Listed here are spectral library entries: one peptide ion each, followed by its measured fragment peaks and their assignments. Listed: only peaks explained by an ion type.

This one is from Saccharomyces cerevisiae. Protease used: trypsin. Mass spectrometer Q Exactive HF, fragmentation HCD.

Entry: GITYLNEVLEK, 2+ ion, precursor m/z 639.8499
102.055[0.16] Imm-E;129.102[0.47] y1-H2O;130.087[0.17] y1-NH3;136.076[1.00] Imm-Y;143.118[0.92] a2;147.113[0.32] y1;171.113[0.51] b2;244.165[0.13] a3;
254.149[0.23] b3-H2O;272.158[0.26] b3;343.160[0.16] internal NEV;389.240[0.21] y3;488.306[0.14] y4;731.395[0.30] y6;844.482[0.45] y7;1007.546[0.16] y8;
1108.579[0.17] y9
How sure: high, 99%

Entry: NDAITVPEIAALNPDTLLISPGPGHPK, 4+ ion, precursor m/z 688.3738
129.103[0.18] y1-H2O;147.113[0.11] y1;157.133[0.13] internal AI-CO;173.128[0.18] internal TV-CO;185.129[0.12] internal AI;197.129[0.10] internal VP;199.109[0.14] internal PE-CO;201.124[0.15] internal TV;
213.087[0.10] internal PD;215.139[0.10] internal IT;227.102[0.42] internal PE;228.134[0.11] internal LN;230.077[0.47] b2;244.166[0.21] y2;256.165[0.09] internal IAA;296.124[0.10] internal PDT-H2O;
301.114[0.66] b3;314.134[0.14] internal PDT;340.189[0.19] internal PEI;345.191[0.14] y7++;388.708[0.10] y8++;414.199[0.19] b4;427.220[0.16] internal TVPE;446.215[0.19] internal PGPGH;
482.265[0.13] internal PEIAA;497.238[0.20] b5-H2O;515.242[0.17] b5;535.300[0.15] y5;540.305[0.20] internal PDTLL;592.321[0.25] y6;595.350[0.14] internal PEIAAL;596.302[0.45] b6-H2O;
614.315[0.27] b6;714.897[0.23] y14++;771.917[0.17] y15++;776.406[1.00] y8;840.405[0.12] b8;889.489[0.66] y9;1002.575[0.40] y10;1115.656[0.14] y11;
1216.715[0.11] y12;1428.794[0.41] y14
How sure: high, 99%

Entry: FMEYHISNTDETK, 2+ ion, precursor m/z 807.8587
110.072[0.69] Imm-H;120.081[0.77] Imm-F;129.102[0.91] y1-H2O;130.087[0.33] y1-NH3;147.113[0.81] y1;248.161[0.80] y2;251.122[1.00] a2;279.116[0.67] b2;
359.194[0.26] y3-H2O;402.180[0.28] b6-H2O++;408.159[0.51] b3;430.173[0.21] internal EYH;522.752[0.44] y9++;593.283[0.20] y5;604.285[0.21] y10++;680.284[0.39] a5;
708.279[0.43] b5;794.354[0.88] y7;821.365[0.28] b6;907.438[0.58] y8;1044.495[0.45] y9
How sure: high, 99%

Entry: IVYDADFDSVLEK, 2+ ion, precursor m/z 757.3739
120.081[0.09] Imm-F;129.102[0.04] y1-H2O;130.087[0.03] y1-NH3;136.076[0.67] Imm-Y;147.113[0.07] y1;159.077[0.03] internal DA-CO;185.165[1.00] a2;187.071[0.02] internal DA;
213.160[0.43] b2;235.108[0.04] internal DF-CO;235.144[0.07] internal VY-CO;251.103[0.09] internal YD-CO;258.145[0.05] y2-H2O;263.104[0.03] internal DF;263.139[0.03] internal VY;276.156[0.07] y2;
279.098[0.18] internal YD;350.135[0.06] internal YDA;378.128[0.02] internal DFD;389.239[0.15] y3;415.221[0.02] internal DSVL;449.169[0.04] internal DADF;465.162[0.09] internal YDAD;488.309[0.06] y4;
575.341[0.16] y5;677.310[0.02] b6;690.368[0.09] y6;837.438[0.13] y7;952.463[0.13] y8;1023.500[0.19] y9;1138.527[0.19] y10;1301.591[0.30] y11;
1400.669[0.03] y12
How sure: high, 99%